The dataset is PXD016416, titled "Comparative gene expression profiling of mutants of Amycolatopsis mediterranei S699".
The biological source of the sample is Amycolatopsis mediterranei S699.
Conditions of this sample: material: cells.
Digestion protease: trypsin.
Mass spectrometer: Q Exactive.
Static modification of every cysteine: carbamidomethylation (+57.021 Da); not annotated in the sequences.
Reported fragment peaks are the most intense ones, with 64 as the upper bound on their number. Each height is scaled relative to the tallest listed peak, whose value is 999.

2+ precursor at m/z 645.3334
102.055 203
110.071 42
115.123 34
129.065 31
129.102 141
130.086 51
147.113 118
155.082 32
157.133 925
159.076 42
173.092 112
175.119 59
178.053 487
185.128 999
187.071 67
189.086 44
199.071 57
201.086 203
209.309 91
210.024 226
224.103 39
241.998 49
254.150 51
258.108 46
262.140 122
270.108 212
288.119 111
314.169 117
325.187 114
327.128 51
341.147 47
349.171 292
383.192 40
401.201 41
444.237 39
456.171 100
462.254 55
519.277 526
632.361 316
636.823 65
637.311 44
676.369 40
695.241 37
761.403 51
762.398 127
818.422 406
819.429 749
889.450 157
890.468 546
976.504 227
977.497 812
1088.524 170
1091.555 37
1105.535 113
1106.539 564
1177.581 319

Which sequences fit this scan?
LAESAGEIGLSDK, very strong, 99%

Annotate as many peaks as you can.
y1 at 147.113; y2 at 262.140; y3 at 349.171; y4 at 462.254; y5 at 519.277; y6 at 632.361; y7 at 761.403; y8 at 818.422; y11 at 1105.535; b2 at 185.128; b3 at 314.169; b4 at 401.201; y1-H2O at 129.102; y1-NH3 at 130.086; b4-H2O at 383.192; a2 at 157.133; precursor-NH3^2+ at 636.823; internal-AG at 129.065; internal-SA at 159.076; internal-AE-CO at 173.092; internal-GE at 187.071; internal-AE at 201.086; internal-AGE at 258.108; internal-AES-H2O at 270.108; internal-AES at 288.119; imm E at 102.055

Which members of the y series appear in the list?
y1, y2, y3, y4, y5, y6, y7, y8 and y11.

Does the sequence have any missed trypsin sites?
Missed cleavages: none.

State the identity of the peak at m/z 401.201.
The ion b4 gives the peak at m/z 401.201; it corresponds to the first 4 residues (LAES), charge 1+.